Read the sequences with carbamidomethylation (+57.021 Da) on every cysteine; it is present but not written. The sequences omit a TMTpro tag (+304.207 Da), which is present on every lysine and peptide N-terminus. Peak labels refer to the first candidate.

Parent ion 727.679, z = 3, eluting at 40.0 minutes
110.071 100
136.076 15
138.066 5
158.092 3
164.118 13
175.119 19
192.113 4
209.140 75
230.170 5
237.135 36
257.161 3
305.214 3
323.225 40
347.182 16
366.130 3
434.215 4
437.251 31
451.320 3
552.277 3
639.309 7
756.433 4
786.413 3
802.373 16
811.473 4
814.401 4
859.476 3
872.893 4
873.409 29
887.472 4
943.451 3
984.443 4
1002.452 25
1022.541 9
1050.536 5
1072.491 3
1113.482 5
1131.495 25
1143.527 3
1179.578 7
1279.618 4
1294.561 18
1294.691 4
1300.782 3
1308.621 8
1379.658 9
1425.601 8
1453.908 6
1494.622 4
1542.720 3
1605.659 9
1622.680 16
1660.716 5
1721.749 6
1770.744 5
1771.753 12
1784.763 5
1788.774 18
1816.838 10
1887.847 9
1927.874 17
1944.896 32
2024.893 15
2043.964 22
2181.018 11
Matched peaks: 175.119 = y1 +R; 437.251 = y3 +YV; 552.277 = y4 +D; 639.309 = y5 +S; 802.373 = y6 +Y; 873.409 = y7 +A; 1002.452 = y8 +E; 1131.495 = y9 +E; 1294.561 = y10 +Y; 1425.601 = y11 +M; 756.433 = b4; 887.472 = b5 +M; 1050.536 = b6 +Y; 1179.578 = b7 +E; 1308.621 = b8 +E; 1379.658 = b9 +A; 1542.720 = b10 +Y; 872.893 = b12++ +SD; 158.092 = y1-NH3; 257.161 = y2-NH3; 984.443 = y8-H2O; 1113.482 = y9-H2O; 1494.622 = y12-H2O; 1622.680 = y13-H2O; 1721.749 = y14-H2O; 859.476 = a5; 1022.541 = a6; 2181.018 = precursor; 366.130 = int. YSD; 110.071 = immonium H; 136.076 = immonium Y; 305.214 = cleaved tag
Call: HVQSMYEEAYSDYVR
Match confidence: 99%
Mods: only the fixed ones; Theoretical neutral mass: 2180.0169 Da; Cleavages seen: 10 of 14; Protein: Tetraspanin-2 (Tspan2, Q9JJW1); Protein positions: 119-133; Taxon: Rattus norvegicus; Observed mass: 2180.015 Da; Order not fixed by the main ion series: H1-S4, Y13-V14

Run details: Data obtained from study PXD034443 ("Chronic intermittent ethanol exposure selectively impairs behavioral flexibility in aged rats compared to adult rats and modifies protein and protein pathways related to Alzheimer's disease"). In terms of species, the sample is from Rattus norvegicus. The sample: material: hippocampus; time: young adult (8 weeks old at start); tmt mix: ethanol gavage and water gavage rats; fraction: 15. The digest was prepared with trypsin. Data acquired on Q Exactive HF.